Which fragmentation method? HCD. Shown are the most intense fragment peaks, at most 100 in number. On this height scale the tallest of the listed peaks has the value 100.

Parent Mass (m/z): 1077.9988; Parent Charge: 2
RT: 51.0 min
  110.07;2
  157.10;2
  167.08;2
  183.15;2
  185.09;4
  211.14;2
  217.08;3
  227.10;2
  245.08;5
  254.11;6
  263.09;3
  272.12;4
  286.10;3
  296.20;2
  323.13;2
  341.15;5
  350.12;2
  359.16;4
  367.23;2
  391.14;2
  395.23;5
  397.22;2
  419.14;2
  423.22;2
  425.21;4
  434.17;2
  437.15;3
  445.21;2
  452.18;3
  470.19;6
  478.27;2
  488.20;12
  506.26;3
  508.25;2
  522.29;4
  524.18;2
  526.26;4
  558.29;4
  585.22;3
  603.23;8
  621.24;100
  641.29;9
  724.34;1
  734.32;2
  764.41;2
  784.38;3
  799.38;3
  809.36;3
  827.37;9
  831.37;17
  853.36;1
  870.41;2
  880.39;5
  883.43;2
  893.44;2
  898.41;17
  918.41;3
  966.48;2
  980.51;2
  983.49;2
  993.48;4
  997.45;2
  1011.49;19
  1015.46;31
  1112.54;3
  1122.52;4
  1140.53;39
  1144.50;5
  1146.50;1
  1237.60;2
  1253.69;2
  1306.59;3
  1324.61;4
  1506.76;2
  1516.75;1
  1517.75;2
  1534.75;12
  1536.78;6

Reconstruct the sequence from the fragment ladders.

The precursor ion (m/z 1077.9988, charge 2+) has a neutral mass of 2153.983 Da.

Reading the y ions from the C-terminus, with water plus a proton (19.018) as the start:
y2 263.09: +244.07 = a gap that could be D + E, or M(+15.99) + P
y3 350.12: +87.03 = S
y4 437.15: +87.03 = S
y5 524.18: +87.03 = S
y6 621.24: +97.06 = P
y7 734.32: +113.08 = L/I
y8 831.37: +97.05 = P
y9 918.41: +87.04 = S
y10 1015.46: +97.05 = P
y11 1144.50: +129.04 = E
Last y ion to whole peptide (MH+): 1010.49 = residues not identified by this step

b-ion ladder, read starting at the N-terminus, from a single proton (1.007):
b? 425.21: +424.20 = residues not identified by this step
b? 526.26: +101.05 = T
b? 641.29: +115.03 = D
b? 827.37: +186.08 = W
b? 898.41: +71.04 = A
b? 1011.49: +113.08 = L/I
b? 1140.53: +129.04 = E
b? 1324.61: +184.08 = a gap that could be P + S
b? 1534.75: +210.14 = a gap that could be L/I + P

These singly charged ions give only part of the sequence: [gap 424.20]TDWALEPSPLPSSS[gap 244.07]. Any L could be I.

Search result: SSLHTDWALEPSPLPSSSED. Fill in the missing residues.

424.20 Da is SSLH, whose residues add up to 424.207.
244.07 Da is ED, whose residues add up to 244.070.
Peptide mass: 2153.975 Da (calculated).

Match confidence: confident
Fragment assignments:
y6	621.24
b10	1140.53
y10	1015.46
b9	1011.49
y8	831.37
b8	898.41
b14	1534.75
int PSSSE	488.20
b7	827.37
b6	641.29
y6-H2O	603.23
int PSS-H2O	254.11
y11	1144.50
y2-H2O	245.08
int PSPL	395.23
b8-H2O	880.39
b10-H2O	1122.52
int PSSS	359.16
b4	425.21
int PS	185.09
b12	1324.61
int PSS	272.12
b5	526.26
b9-H2O	993.48
a7	799.38
y4	437.15
int TD	217.08
b7-H2O	809.36
y2	263.09
y9	918.41
a10	1112.54
y7	734.32
int EP	227.10
int PS-H2O	167.08
y4-H2O	419.14
y10-H2O	997.45
a14	1506.76
a8	870.41
y5	524.18
a9	983.49
b14-H2O iso1	1517.75
immonium H	110.07
int PL	211.14
a4	397.22
y3	350.12
int PS-CO	157.10
int PL-CO	183.15
int SSSE	391.14
b5-H2O	508.25
b14-H2O	1516.75